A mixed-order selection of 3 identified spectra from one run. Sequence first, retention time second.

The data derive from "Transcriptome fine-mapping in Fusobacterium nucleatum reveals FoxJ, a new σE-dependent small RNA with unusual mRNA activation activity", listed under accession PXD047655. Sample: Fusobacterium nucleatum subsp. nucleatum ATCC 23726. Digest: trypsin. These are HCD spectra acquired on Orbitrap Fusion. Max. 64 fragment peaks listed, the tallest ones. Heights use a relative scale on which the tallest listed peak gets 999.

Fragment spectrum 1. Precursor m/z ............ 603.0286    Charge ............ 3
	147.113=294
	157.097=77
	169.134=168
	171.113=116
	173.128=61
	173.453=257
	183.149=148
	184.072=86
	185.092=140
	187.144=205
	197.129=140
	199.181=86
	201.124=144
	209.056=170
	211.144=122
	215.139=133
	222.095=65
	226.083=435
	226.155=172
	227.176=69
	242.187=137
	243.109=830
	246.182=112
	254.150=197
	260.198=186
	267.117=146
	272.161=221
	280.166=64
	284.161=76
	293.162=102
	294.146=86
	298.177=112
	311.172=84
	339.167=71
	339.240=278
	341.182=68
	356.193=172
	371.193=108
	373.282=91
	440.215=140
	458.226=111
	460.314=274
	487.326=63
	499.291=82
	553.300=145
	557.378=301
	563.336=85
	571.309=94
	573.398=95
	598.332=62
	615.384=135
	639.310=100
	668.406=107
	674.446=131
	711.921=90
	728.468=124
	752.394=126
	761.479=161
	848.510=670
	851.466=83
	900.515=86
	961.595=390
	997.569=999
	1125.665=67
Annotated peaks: y1 +K (147.113) | y2 +V (246.182) | y4 +QI (487.326) | y6 +GA (615.384) | y7 +L (728.468) | y9 +GD (900.515) | y10 +P (997.569) | y10(2+) (499.291) | y11 +K (1125.665) | y11(2+) (563.336) | y13(2+) +PL (668.406) | y14(2+) +S (711.921) | b2 +LG (171.113) | b3 +T (272.161) | b3-H2O (254.150) | internal-LSP-H2O (280.166) | internal-LSP (298.177) | internal-PLK (339.240) | internal-PGDLG (440.215)
Plausible peptides:
1. LGTLSPLKPGDLGAQIVK | confident
Retention time: 87.9 min

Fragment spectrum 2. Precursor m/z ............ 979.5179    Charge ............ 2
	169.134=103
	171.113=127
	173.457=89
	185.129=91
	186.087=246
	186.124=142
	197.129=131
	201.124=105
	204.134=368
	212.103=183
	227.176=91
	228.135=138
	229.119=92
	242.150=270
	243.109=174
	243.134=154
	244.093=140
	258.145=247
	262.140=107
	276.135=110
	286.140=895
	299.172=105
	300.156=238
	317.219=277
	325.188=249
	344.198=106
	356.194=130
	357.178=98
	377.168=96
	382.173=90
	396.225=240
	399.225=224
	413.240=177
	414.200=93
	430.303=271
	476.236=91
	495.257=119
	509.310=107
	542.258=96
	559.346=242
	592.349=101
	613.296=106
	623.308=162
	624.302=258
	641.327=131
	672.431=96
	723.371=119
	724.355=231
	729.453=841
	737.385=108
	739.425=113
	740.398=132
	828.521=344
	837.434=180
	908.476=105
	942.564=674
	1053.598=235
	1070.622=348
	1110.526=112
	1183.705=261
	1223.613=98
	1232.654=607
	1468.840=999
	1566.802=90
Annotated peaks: y2 +DK (262.140) | y3 +D (377.168) | y4 +V (476.236) | y5 +F (623.308) | y6 +T (724.355) | y7 +L (837.434) | y8 +A (908.476) | y11 +PNI (1232.654) | b2 +AN (186.087) | b3 +L (299.172) | b4 +N[+0.9840] (414.200) | b5 +Q (542.258) | b6 +A (613.296)
Plausible peptides:
1. ANLN[+0.9840]QAIPNIALTFVDDK | probable
Retention time: 123.4 min

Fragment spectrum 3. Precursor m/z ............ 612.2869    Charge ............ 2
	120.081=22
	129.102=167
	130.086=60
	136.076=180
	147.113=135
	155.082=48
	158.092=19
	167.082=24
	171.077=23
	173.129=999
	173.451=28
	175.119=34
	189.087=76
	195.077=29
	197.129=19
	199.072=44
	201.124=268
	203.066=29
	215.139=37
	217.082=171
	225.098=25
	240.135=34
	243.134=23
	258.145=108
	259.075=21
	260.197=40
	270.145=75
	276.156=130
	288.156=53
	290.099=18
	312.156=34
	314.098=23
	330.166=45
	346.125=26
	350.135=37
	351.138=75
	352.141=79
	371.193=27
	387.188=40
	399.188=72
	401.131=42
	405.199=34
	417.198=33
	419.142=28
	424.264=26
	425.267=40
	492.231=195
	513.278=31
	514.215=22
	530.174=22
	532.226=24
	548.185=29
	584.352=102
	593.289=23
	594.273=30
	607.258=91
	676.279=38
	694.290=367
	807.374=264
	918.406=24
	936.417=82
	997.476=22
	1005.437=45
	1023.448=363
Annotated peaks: y1 +K (147.113) | y2 +E (276.156) | y3 +E (405.199) | y4 +S (492.231) | y5 +D (607.258) | y6 +S (694.290) | y7 +I (807.374) | y8 +E (936.417) | y9 +S (1023.448) | b2 +SL (201.124) | b3 +S (288.156) | b4 +E (417.198) | y1-H2O (129.102) | y1-NH3 (130.086) | y2-H2O (258.145) | y3-H2O (387.188) | y6-H2O (676.279) | y8-H2O (918.406) | y9-H2O (1005.437) | b3-H2O (270.145) | b4-H2O (399.188) | a2 (173.129) | internal-SE-CO (189.087) | internal-SE-H2O (199.072) | internal-SD (203.066) | internal-EI-CO (215.139) | internal-SE (217.082) | internal-EI (243.134) | internal-SDS (290.099) | internal-LSE-H2O (312.156) | internal-LSE (330.166) | internal-SEE (346.125) | internal-SDSE (419.142)
Plausible peptides:
1. SLSEISDSEEK | confident
Retention time: 46.3 min